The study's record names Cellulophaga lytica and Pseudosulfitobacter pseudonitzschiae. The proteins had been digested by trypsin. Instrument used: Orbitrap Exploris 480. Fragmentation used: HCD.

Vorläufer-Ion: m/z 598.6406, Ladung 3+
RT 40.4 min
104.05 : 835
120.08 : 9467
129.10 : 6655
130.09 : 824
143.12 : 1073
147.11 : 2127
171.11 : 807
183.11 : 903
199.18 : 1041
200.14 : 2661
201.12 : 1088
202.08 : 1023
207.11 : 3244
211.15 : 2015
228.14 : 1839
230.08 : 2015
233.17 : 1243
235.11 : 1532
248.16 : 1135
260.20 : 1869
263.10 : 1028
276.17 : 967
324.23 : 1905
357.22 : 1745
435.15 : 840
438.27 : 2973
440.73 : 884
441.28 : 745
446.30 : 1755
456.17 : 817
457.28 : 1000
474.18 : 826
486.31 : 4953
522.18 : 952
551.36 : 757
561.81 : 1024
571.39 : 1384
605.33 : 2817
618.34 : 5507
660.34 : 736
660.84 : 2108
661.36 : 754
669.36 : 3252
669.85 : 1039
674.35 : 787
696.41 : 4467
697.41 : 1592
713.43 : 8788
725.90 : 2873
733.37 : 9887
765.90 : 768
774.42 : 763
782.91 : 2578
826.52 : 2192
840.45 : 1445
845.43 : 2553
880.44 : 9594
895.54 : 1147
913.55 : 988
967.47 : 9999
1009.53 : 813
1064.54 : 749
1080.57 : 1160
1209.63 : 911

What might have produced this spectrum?
NDNLQSLISRFEETK
P(correct): 99%
Other possibilities: none

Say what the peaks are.
y1 147.11, y2 248.16, y8 1009.53, y9^2 561.81, y10 1209.63, y10^2 605.33, y11^2 669.36, y12^2 725.90, y13^2 782.91, y14^2 840.45, b2 230.08, y1-18 129.10, y1-17 130.09, y11-18^2 660.34, y11-17^2 660.84, y13-17^2 774.42, b8-18 880.44, b9-18 967.47, a2 202.08, imm. F 120.08

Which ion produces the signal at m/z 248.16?
It is y2 at m/z 248.16: the last 2 residues (TK), charge 1+.

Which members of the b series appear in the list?
b2.